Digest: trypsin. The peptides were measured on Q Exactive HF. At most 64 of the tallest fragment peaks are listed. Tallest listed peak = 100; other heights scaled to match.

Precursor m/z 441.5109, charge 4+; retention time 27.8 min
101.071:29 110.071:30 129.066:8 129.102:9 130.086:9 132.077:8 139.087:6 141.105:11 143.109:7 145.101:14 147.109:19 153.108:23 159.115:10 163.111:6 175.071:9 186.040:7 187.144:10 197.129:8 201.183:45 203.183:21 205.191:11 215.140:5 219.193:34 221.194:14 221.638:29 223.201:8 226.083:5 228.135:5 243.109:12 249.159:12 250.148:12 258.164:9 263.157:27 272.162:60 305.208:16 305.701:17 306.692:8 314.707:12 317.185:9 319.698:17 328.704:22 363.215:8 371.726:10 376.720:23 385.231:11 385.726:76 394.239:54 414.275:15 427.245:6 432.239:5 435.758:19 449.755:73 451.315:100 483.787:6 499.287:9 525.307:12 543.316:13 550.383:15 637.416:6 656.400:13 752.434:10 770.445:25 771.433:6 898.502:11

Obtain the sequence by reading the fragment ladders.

The precursor ion at m/z 441.5109 carries charge 4+, so its neutral mass is 1762.014 Da.

y series, reading in from the C-terminus, initial value water plus a proton (19.018):
y1 451.315: +432.297 = K(+304.21)
y2 550.383: +99.068 = V
y3 637.416: +87.033 = S
y4 752.434: +115.018 = D
Gap between the last y ion and the whole peptide (MH+): 1010.59 = residues left unassigned

Beginning at a proton (1.007), read the b ions from the N-terminus:
b2 543.316: +542.309 = a gap (could be H + T, after taking off the terminal +304.21, in either order)
b3 656.400: +113.084 = L/I
b4 770.445: +114.045 = N
b5 898.502: +128.057 = Q

From b 898.502, y 752.434 and the neutral mass: 113.09 = L/I

Partial sequence: <gap 542.309>LNQLDSVK[iTRAQ8plex]. Any L could be I.

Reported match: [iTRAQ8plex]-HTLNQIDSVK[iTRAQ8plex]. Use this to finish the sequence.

The gap of 542.309 is [iTRAQ8plex]-HT, calculated 542.312.
Its calculated mass is 1762.020 Da, and the precursor gives 1762.014.

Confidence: 0.99
Peak labels: y1 at 451.315, y2 at 550.383, y3 at 637.416, y4 at 752.434, y4++ at 376.720, b1++ at 221.638, b2 at 543.316, b2++ at 272.162, b3 at 656.400, b3++ at 328.704, b4 at 770.445, b4++ at 385.726, b5 at 898.502, b5++ at 449.755, b2-H2O at 525.307, b2-H2O++ at 263.157, b3-H2O++ at 319.698, a1 at 414.275, internal LN at 228.135, internal NQ at 243.109, imm(Q) at 101.071, imm(H) at 110.071, intact tag at 305.208